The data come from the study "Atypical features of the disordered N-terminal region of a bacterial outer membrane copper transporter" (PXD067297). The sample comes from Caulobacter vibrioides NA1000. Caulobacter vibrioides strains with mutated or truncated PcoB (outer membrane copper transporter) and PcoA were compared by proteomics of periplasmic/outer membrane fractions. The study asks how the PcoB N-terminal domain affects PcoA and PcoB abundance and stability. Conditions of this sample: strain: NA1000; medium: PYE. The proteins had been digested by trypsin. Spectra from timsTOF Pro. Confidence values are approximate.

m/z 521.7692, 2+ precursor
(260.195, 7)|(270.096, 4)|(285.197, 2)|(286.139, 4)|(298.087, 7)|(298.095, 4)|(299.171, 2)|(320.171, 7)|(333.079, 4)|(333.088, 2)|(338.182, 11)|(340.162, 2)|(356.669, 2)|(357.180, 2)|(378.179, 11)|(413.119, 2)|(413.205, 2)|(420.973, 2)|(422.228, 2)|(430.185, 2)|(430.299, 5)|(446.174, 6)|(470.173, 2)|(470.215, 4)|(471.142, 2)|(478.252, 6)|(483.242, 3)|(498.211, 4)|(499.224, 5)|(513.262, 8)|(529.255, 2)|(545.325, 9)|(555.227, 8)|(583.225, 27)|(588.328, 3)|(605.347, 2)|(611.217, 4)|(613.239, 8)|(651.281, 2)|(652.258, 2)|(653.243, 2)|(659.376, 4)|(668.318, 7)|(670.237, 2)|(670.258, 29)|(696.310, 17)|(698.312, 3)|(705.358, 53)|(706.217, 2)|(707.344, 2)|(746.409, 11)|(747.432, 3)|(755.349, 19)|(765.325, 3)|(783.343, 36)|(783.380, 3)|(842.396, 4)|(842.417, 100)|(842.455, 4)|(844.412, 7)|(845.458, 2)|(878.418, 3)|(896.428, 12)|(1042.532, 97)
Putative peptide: SLHC[Carbamidomethyl]DGIIK
Confidence: very high, 99%
Mods: carbamidomethylation on C4; Chemical formula: C44H75N13O14S; Calculated monoisotopic mass: 1041.5277 Da; Precursor error: -3.7 ppm; Explained intensity: 70%; Bonds covered: 8 of 8; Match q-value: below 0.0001; Protein: Ribonucleoside-diphosphate reductase subunit beta (CCNA_00261, A0A0H3C4U9); Measured neutral mass: 1041.524 Da; Termini: one end was not made by the enzyme
Fragment assignments:
260.20  y2
430.30  y4
545.33  y5
705.36  y6
842.42  y7
478.25  y8^2
338.18  b3
498.21  b4
613.24  b5
670.26  b6
783.34  b7
896.43  b8
320.17  b3-H2O
765.33  b7-H2O
878.42  b8-H2O
470.22  a4
755.35  a7
513.26  precursor-NH3^2
1042.53  precursor
286.14  int DGI
298.10  int HC[Carbamidomethyl]
333.09  int C[Carbamidomethyl]DG
413.12  int HC[Carbamidomethyl]D